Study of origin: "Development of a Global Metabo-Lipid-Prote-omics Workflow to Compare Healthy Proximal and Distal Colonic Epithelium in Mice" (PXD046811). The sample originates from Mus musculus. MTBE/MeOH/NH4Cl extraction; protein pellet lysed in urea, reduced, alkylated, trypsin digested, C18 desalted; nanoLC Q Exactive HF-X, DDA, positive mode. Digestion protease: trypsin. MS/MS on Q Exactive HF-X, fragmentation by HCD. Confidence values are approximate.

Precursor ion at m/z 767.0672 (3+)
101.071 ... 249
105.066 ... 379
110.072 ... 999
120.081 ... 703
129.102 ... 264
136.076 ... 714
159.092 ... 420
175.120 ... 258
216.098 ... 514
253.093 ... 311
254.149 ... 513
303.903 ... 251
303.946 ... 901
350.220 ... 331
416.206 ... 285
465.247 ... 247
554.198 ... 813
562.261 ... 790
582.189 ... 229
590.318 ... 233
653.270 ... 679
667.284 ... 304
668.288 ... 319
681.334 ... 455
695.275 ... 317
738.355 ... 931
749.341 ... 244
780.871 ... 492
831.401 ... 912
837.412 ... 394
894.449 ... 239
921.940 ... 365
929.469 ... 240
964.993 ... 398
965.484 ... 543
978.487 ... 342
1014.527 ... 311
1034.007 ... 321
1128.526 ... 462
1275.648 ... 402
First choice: GTIVAALLGWTSHSISDGN[Deamidated]GLTK [more likely than not]
Measured neutral mass: 2298.180 Da
Peak assignments:
110.072	Imm-H
129.102	y1-H2O
159.092	Imm-W
254.149	b3-H2O
590.318	y6
780.871	y15++
837.412	y16++
929.469	y18++
964.993	y19++
1014.527	y20++